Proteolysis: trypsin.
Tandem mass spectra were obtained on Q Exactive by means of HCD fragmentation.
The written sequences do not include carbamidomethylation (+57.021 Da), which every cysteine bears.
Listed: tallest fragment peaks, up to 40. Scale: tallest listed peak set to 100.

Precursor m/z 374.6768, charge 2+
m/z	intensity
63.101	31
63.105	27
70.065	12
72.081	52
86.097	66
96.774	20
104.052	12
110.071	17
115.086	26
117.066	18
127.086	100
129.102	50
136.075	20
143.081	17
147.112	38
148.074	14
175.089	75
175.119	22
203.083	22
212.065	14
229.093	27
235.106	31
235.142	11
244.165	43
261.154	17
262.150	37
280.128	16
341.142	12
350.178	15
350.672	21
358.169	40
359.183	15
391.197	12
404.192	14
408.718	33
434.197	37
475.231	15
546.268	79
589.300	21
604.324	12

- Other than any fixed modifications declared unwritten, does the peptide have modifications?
  None.

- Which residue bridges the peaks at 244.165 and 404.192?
  gap=160.027; residue=cysteine (C) with carbamidomethylation; residue mass=160.031

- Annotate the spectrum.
  70.065 [imm P]; 104.052 [imm M]; 129.102 [y1-18]; 147.112 [y1]; 175.089 [a2]; 203.083 [b2]; 244.165 [y2]; 404.192 [y3]; 475.231 [y4]; 546.268 [y5]

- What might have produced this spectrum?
    AMAACPK, 99%

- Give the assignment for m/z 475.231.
  m/z 475.231 is due to y4, that is, the last 4 residues (ACPK), charge 1+.

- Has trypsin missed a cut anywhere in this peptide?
  None.